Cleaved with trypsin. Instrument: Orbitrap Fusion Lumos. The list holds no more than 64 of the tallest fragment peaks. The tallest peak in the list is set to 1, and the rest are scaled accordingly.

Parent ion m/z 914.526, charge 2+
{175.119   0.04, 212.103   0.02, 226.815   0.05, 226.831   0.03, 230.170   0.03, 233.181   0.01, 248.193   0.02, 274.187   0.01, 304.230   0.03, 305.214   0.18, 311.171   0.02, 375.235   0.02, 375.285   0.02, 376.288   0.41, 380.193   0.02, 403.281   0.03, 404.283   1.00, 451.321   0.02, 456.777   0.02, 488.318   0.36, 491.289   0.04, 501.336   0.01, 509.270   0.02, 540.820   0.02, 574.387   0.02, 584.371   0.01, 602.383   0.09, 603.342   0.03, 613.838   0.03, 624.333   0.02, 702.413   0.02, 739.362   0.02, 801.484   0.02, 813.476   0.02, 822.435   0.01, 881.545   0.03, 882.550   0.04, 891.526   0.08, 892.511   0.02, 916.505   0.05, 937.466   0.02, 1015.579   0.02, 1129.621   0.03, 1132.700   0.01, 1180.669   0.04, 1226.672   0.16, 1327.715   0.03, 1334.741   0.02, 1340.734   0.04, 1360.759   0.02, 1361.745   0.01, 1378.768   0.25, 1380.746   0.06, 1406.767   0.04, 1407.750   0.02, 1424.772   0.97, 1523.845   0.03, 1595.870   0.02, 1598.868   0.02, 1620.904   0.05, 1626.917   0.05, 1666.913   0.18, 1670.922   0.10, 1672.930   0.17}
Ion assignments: 175.119 y_1 +R; 274.187 y_2 +V; 375.235 y_3 +T; 488.318 y_4 +L; 603.342 y_5 +D; 702.413 y_6 +V; 801.484 y_7 +V; 916.505 y_8 +S[+27.9949]; 1015.579 y_9 +V; 1129.621 y_10 +N; 1226.672 y_11 +P; 613.838 y_11++; 1327.715 y_12 +T; 1424.772 y_13 +P; 404.283 b_1 +[+304.2071]-V; 501.336 b_2 +P; 602.383 b_3 +T; 813.476 b_5 +PN; 1340.734 b_10; 1406.767 y_13-H2O; 1407.750 y_13-NH3; 584.371 b_3-H2O; 376.288 a_1; 574.387 a_3; 212.103 internal PN; 311.171 internal PNV; 509.270 internal PTPNV; 624.333 internal PNVS[+27.9949]VV; 305.214 whole tag
Plausible peptides: {"[+304.2071]-VPTPNVS[+27.9949]VVDLTVR": "high, 90%"}
Modifications: a TMTpro tag on the N-terminus and formylation on S7
Monoisotopic mass: 1827.0427 Da
Intensity explained: 70%
Bonds covered: 13 of 13
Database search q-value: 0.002
Observed mass: 1827.037 Da
Stretches of unproven order: none